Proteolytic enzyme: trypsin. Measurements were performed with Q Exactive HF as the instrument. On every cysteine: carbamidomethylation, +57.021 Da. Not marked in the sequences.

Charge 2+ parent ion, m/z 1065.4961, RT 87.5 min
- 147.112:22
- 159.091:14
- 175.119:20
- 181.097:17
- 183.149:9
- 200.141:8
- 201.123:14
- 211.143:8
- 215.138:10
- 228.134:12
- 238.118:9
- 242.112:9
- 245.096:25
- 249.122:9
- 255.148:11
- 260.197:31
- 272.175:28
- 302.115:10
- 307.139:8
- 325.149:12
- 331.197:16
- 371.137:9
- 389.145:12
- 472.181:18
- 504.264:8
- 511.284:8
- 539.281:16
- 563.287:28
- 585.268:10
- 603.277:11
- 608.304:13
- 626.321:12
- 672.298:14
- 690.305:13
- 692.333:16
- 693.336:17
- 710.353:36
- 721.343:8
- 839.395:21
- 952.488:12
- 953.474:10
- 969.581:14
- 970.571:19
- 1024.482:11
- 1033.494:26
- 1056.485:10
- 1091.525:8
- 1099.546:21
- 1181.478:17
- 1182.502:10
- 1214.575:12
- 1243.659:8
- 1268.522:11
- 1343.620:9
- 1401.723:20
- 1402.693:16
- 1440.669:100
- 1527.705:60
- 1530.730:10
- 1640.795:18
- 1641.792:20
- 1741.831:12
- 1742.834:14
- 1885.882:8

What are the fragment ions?
mz,ion
1440.669,y12
1527.705,y13
710.353,y6
260.197,y2
563.287,y5
1033.494,precursor-64^2+
245.096,b2
147.112,y1
1099.546,y9
839.395,y7
1641.792,y14 isotope
472.181,b5-18
1640.795,y14
693.336,y6-17
181.097,b2-64
539.281,b6-64
692.333,y6-18
672.298,b7-18
201.123,LS internal
1742.834,y15 isotope
690.305,b7
1214.575,y10
952.488,y8
389.145,b4
325.149,b4-64
1741.831,y15
603.277,b6
585.268,b6-18
215.138,TL internal
1056.485,precursor-18^2+
302.115,b3
371.137,b4-18
238.118,b3-64
1343.620,y11
242.112,PGS internal
1885.882,y17

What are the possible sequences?
M(+15.99)PGSTLSPEDFLEFGMDIK
Match confidence: 0.99
Next best: none